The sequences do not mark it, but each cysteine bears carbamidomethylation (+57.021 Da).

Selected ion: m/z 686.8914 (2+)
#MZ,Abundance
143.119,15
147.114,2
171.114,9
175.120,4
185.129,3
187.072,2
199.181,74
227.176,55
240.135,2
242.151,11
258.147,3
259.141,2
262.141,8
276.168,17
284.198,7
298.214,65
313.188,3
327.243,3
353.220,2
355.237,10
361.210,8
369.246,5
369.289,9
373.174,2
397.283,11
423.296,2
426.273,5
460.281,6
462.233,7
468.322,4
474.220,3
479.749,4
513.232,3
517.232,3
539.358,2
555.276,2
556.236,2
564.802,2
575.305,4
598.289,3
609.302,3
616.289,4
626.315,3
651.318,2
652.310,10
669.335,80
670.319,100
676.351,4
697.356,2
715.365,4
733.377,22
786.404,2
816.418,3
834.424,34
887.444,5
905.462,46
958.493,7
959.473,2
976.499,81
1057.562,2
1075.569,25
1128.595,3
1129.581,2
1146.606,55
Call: LIAVAATGTDVVDK - 99%
Modifications: none
Calculated monoisotopic mass: 1371.7609 Da
Explained intensity: 69%
Bonds covered: 12 of 13
Protein: Glycerate dehydrogenase (SAMN05444581_10175, A0A1I3VVR1)
Position in protein: 67-80
Residues whose order the peaks leave open: none
Marked peaks: y10 = 976.50 | a2 = 199.18 | b3 = 298.21 | y12 = 1146.61 | b2 = 227.18 | y9 = 905.46 | y8 = 834.42 | y11 = 1075.57 | y7 = 733.38 | int(AV-CO) = 143.12 | int(AVA) = 242.15 | b4 = 397.28 | int(IAVA) = 355.24 | a4 = 369.29 | int(AV) = 171.11 | y2 = 262.14 | y3 = 361.21 | int(IAV) = 284.20 | y10-H2O = 958.49 | y4 = 460.28 | y9-H2O = 887.44 | b5 = 468.32 | y7-H2O = 715.37 | y5 = 575.31 | y6 = 676.35 | y10-H2O++ = 479.75 | int(AVAA) = 313.19 | y12-H2O = 1128.60 | int(IA) = 185.13 | y8-H2O = 816.42 | int(GTDV) = 373.17 | y1 = 147.11 | y12-NH3 = 1129.58 | y12-H2O++ = 564.80 | y11-H2O = 1057.56 | b6 = 539.36 | y10-NH3 = 959.47

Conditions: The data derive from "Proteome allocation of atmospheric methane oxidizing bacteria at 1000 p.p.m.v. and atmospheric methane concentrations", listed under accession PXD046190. Species listed for the study: Methylocystis rosea SV97 and Methylocapsa palsarum. Conditions of this sample: strain: MG08; material: cells from filter culture. Digestion: trypsin. Instrument used: Orbitrap Exploris 480. Fragmentation used: HCD.